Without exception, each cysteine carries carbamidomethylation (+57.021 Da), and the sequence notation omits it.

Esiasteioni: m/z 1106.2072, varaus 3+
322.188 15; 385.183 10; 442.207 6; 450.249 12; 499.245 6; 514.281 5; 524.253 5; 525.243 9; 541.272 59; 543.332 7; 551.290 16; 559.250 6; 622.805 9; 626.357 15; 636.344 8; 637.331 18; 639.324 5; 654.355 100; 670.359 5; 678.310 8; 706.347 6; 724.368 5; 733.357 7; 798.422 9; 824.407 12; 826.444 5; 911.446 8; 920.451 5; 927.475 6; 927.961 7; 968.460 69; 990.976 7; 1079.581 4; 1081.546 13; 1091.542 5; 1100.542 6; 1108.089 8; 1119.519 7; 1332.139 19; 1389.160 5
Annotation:
* 322.188 = y2
* 450.249 = y3
* 551.290 = y4
* 824.407 = y6
* 911.446 = y7
* 968.460 = y8
* 1081.546 = y9
* 622.805 = y10++
* 1119.519 = y19++
* 1332.139 = y23++
* 385.183 = b4
* 442.207 = b5
* 541.272 = b6
* 654.355 = b7
* 1079.581 = b11
* 524.253 = b6-NH3
* 636.344 = b7-H2O
* 637.331 = b7-NH3
* 626.357 = a7
* 1100.542 = precursor-NH3+++
Proposed peptides:
1. GQQAGVLPQTVMQLADNTGYYLGSCLTQFR: 90%
Chemical formula: C144H226N40O46S2; Theoretical neutral mass: 3315.6016 Da; Mass error: -0.6 ppm; Intensity explained: 77%; Cleavages seen: 13 of 29; Observed mass: 3315.600 Da

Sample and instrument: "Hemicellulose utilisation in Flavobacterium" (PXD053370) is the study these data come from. This sample is of Flavobacterium sp. F52 origin. Experimental condition: strain: DSM2064 (UW101); material: whole cells; medium: minimal A medium with glucose. The protein sample was treated with trypsin for digestion. The instrument used was Orbitrap Fusion.